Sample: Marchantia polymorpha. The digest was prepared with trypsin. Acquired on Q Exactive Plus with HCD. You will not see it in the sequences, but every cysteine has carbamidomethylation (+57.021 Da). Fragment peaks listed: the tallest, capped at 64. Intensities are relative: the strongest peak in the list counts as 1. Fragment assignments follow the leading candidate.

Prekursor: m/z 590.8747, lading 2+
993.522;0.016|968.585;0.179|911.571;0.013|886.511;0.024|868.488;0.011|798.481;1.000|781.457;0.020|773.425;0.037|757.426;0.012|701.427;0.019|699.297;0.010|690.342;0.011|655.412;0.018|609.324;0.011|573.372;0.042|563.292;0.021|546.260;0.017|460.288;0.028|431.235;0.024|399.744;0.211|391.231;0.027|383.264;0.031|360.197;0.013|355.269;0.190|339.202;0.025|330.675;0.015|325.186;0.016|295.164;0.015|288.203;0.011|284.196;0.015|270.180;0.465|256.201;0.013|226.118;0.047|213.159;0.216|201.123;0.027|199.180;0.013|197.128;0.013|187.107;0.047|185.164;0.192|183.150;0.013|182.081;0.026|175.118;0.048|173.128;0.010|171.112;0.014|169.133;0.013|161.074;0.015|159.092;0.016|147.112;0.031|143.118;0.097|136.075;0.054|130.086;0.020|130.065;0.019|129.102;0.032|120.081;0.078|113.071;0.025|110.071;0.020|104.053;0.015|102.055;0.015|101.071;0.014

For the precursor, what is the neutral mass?
First m/z − 1.00728, then × 2: 1179.735 Da.

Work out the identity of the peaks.
  175.12 y1
  288.20 y2
  460.29 y4
  573.37 y5
  701.43 y6
  798.48 y7
  399.74 y7 2+
  911.57 y8
  968.59 y9
  213.16 b2
  270.18 b3
  383.26 b4
  781.46 y7-NH3
  391.23 y7-NH3 2+
  185.16 a2
  355.27 a4
  143.12 int LG-CO
  171.11 int LG
  226.12 int PQ
  284.20 int LGI
  339.20 int IPQ
  101.07 imm(Q)

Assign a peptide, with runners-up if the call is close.
VLGIPQITALR (secure, 99%)

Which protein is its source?
PCI domain-containing protein (AXG93_3472s1100, A0A176WPN3), residues 364 to 374.

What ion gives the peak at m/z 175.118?
mz=175.118; ion=y1; description=the last residue (R), charge 1+